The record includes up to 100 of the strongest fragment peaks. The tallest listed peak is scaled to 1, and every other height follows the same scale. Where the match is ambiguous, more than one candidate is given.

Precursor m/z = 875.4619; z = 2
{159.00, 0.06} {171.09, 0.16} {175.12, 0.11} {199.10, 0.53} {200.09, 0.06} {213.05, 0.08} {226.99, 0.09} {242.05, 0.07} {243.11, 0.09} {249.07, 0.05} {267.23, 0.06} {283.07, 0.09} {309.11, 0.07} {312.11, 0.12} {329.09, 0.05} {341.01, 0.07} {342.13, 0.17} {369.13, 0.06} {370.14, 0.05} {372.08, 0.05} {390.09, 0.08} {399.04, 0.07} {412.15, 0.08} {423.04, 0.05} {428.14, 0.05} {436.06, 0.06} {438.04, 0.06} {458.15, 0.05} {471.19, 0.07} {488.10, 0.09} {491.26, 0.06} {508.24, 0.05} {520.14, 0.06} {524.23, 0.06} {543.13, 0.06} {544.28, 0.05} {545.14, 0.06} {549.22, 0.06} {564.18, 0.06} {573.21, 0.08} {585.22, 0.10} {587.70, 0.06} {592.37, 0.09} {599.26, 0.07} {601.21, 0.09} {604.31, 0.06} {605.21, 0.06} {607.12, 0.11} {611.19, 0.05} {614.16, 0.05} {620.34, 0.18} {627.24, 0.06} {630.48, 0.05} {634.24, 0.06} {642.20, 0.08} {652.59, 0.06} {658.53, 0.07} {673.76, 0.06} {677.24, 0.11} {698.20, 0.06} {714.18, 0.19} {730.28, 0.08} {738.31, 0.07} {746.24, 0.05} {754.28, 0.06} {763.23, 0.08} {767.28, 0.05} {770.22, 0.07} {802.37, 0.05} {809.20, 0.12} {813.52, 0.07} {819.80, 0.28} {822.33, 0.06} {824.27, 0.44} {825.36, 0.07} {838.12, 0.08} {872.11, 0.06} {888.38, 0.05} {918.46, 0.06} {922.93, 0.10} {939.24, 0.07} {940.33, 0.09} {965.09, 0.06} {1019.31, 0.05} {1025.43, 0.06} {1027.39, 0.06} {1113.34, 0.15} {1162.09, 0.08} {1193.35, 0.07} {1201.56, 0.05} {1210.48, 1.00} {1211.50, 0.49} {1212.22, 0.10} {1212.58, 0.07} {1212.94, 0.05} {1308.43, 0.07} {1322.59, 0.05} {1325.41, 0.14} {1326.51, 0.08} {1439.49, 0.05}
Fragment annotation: 175.12 y1 +R; 620.34 y5; 767.28 y6 +F; 824.27 y7 +G; 939.24 y8 +D; 1113.34 y10 +SS; 1210.48 y11 +P; 1325.41 y12 +D; 199.10 b2 +VV; 312.11 b3 +I; 545.14 y4-H2O; 1308.43 y12-NH3; 171.09 a2; 825.36 y7 iso1; 1211.50 y11 iso1; 1326.51 y12 iso1
Proposed peptides:
1. VVIIDPSSDGFGQIFR (almost certain, 99%)
PTMs: none
Chemical formula: C80H124N20O24
Mass error: -0.3 ppm
Share of listed intensity explained: 38%
Cleavages seen: 10 of 15
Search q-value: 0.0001
Source protein: Hemolysin-type calcium-binding region (Tery_3470, Q10YW4)
Taxon: Trichodesmium erythraeum
Order taken from the database: G12-F15

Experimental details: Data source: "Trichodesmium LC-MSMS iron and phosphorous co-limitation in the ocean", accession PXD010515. The sample was sourced from Trichodesmium erythraeum IMS101. Experimental condition: strain: IMS101. Proteins were digested with trypsin. Instrument used: Orbitrap Fusion. Fragments were measured at unit resolution, so match them within 0.5 m/z.